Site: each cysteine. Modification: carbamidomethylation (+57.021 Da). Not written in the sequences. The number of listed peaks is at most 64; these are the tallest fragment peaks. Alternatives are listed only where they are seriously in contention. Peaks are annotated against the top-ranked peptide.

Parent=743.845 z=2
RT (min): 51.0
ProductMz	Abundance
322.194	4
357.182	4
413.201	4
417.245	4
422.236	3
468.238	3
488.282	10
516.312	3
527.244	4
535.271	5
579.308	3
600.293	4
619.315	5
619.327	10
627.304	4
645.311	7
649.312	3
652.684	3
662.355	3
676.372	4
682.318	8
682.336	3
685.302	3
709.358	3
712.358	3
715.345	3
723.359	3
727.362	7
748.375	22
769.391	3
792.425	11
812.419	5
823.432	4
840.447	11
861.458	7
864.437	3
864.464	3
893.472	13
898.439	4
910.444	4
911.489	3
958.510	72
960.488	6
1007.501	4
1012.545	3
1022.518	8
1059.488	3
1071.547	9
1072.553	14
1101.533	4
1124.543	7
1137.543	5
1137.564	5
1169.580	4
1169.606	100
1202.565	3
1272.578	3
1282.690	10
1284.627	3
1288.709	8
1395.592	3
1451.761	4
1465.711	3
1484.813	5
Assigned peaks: 417.245 -> y_3, 516.312 -> y_4, 792.425 -> y_6, 893.472 -> y_7, 1022.518 -> y_8, 1137.543 -> y_9
Candidates, best first:
#1 DSFDETFEVLER 0.90
Elemental formula: C65H95N15O25; Bonds covered: 6 of 11; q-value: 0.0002; Taxon: Chryseobacterium nematophagum; Precursor neutral mass: 1485.675 Da; Stretches of unproven order: D1-F3, F7-E8, L10-R12

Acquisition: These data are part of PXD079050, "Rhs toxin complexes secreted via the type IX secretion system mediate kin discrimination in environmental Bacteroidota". The sample was obtained from Chryseobacterium nematophagum. The sample: material: culture supernatant (secreted proteins); time: overnight culture; extract: TCA precipitation. Proteolytic enzyme: trypsin. The measurements were made on timsTOF HT.